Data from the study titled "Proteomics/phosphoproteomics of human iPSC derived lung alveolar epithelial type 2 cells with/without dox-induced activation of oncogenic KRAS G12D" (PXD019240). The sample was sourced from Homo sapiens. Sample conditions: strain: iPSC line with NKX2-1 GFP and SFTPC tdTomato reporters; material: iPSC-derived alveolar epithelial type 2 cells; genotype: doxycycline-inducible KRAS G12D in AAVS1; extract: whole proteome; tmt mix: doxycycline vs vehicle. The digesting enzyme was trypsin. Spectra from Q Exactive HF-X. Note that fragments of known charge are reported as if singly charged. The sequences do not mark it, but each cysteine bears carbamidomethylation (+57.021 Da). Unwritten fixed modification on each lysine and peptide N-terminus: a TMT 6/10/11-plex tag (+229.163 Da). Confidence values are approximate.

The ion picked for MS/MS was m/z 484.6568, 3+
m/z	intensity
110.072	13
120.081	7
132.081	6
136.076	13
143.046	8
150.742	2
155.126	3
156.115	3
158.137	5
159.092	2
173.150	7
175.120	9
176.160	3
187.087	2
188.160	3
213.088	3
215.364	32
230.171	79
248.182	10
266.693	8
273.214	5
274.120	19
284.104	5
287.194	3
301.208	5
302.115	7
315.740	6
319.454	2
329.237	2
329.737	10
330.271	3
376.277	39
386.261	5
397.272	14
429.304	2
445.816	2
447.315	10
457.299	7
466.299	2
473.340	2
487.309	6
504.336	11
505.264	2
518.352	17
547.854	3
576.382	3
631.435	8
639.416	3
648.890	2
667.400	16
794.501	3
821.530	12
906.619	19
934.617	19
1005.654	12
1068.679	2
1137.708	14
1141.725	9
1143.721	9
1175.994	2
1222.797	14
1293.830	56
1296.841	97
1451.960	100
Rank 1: AKYLAAK
Confidence: 0.99
Formula: C60[13C]12H121N12[15N]3O15; Precursor mass error: +0.4 ppm; Backbone bonds with an ion: 6 of 6; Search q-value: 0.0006
Peak assignments: 136.076 Imm-Y, 230.171 whole tag, 273.214 a1, 301.208 b1, 329.737 b2++, 376.277 y1, 429.304 y2-H2O, 447.315 y2, 518.352 y3, 576.382 y6++, 631.435 y4, 794.501 y5, 821.530 b3, 906.619 a4, 934.617 b4, 1005.654 b5, 1451.960 prec